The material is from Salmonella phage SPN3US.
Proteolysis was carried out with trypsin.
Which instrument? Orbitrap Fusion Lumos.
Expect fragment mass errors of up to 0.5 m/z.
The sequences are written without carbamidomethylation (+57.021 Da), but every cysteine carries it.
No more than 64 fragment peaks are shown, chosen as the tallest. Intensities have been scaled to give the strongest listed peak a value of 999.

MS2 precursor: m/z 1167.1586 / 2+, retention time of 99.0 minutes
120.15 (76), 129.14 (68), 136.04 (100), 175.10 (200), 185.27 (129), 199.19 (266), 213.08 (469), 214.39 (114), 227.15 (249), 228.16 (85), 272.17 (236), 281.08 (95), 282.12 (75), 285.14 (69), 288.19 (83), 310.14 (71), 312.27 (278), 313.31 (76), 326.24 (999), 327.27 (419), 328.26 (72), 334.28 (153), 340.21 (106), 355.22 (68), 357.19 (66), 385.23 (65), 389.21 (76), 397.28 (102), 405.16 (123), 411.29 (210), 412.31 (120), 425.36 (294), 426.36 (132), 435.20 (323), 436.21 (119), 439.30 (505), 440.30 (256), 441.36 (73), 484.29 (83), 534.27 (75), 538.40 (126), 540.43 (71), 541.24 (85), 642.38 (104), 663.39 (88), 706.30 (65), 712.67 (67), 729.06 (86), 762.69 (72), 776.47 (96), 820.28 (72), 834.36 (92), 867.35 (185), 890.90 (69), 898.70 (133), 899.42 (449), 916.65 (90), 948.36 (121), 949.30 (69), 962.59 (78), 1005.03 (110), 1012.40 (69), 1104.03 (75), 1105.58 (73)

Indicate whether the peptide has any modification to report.
Affirmative: oxidation on M17.

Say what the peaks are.
y1 175.10
y2 288.19
y3 435.20
y5 663.39
y6 776.47
y7 962.59
y14^2 898.70
y16^2 1005.03
b2 213.08
b3 326.24
b4 439.30
b5 538.40
a2 185.27
a4 411.29
y3 M+1 436.21

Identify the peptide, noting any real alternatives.
  VLIIVPETLQHQWLVEM[Oxidation]LR [high, 99%]

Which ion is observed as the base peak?
m/z 326.24 is assigned as b3, that is, the first 3 residues (VLI), charge 1+.

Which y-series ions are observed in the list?
y1, y2, y3, y5, y6, y7, y14 and y16.

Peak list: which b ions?
b2, b3, b4 and b5.

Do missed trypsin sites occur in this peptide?
No missed cleavages.